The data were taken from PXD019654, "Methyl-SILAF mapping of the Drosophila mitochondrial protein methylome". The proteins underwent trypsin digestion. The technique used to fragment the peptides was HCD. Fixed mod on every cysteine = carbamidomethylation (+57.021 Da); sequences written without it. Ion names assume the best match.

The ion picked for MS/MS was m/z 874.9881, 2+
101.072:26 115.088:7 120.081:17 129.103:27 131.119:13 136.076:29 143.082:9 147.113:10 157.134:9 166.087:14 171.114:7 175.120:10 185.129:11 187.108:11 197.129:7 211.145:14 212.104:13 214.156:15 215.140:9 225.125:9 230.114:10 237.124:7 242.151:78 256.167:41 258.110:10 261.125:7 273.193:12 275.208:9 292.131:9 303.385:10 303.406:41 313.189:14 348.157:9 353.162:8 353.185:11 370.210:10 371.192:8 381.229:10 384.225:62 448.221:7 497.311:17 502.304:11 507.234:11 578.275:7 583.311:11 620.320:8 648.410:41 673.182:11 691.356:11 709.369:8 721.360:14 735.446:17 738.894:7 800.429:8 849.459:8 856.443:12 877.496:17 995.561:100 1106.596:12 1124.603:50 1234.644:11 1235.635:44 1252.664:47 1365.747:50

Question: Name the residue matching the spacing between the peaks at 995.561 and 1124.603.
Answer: The difference is 129.042, which corresponds to glutamate (E), residue mass 129.043.

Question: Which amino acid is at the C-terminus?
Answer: Lysine, K.

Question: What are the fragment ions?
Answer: 147.113 (y(1) +K), 275.208 (y(2) +K), 648.410 (y(5) +PYL), 735.446 (y(6) +S), 995.561 (y(8) +PY), 1124.603 (y(9) +E), 1252.664 (y(10) +Q), 1365.747 (y(11) +I), 143.082 (b(2) +AA), 256.167 (b(3) +I), 384.225 (b(4) +Q), 497.311 (b(5) +I), 129.103 (y(1)-H2O), 1106.596 (y(9)-H2O), 1234.644 (y(10)-H2O), 1235.635 (y(10)-NH3), 738.894 (y(12)-NH3 2+), 115.088 (a(2)), 157.134 (internal-AI-CO), 185.129 (internal-AI), 214.156 (internal-IQ-CO), 230.114 (internal-QE-CO), 242.151 (internal-IQ), 258.110 (internal-QE), 261.125 (internal-PY), 313.189 (internal-AIQ), 348.157 (internal-PYS), 353.185 (internal-IQE-H2O), 370.210 (internal-QIQ), 371.192 (internal-IQE), 502.304 (internal-PYLK), 721.360 (internal-PYSPYL), 101.072 (imm. Q), 136.076 (imm. Y)

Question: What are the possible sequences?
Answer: AAIQIQEPYSPYLKK [very high]

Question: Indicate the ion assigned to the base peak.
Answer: The identity of the m/z 995.561 peak is y(8): the last 8 residues (PYSPYLKK), charge 1+.